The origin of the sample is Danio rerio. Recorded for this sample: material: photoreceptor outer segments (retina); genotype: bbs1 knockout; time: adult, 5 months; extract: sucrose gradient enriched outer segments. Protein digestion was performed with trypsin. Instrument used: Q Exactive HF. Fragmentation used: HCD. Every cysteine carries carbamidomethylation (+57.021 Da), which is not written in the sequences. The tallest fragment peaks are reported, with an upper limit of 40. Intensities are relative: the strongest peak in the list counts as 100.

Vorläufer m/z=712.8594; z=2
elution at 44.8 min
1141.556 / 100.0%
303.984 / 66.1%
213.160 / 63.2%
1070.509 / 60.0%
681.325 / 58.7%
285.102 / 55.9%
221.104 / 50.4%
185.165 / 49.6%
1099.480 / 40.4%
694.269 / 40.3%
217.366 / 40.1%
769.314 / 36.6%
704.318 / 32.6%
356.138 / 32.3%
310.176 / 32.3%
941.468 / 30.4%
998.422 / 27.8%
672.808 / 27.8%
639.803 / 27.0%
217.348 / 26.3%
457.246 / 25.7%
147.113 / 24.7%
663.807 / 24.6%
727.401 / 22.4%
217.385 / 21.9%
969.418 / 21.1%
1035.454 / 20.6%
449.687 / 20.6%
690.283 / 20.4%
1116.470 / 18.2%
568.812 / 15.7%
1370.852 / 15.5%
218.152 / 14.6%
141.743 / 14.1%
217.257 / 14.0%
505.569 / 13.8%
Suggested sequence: VLLTTQGTDM(+15.99)MAK
Probability: 50%
Alternatives: VLLTTQGTDMM(+15.99)AK (50%)
Too few site-determining ions to place the modification firmly.
Source protein: Cytoplasmic dynein 1 heavy chain 1 (dync1h1, Q2LEK1)
Location: 4329-4341
Species: Danio rerio
What each peak is for the leading candidate: 213.160 (b2) | 185.165 (a2) | 1099.480 (y10) | 769.314 (y7) | 998.422 (y9) | 147.113 (y1) | 218.152 (y2)
Likely interfering peptide: M(+15.99)HAEEGLNAFYK [z=2] - 285.102 (b2) | 310.176 (y2) | 356.138 (b3) | 457.246 (y3) | 941.468 (y8) | 1070.509 (y9) | 1141.556 (y10)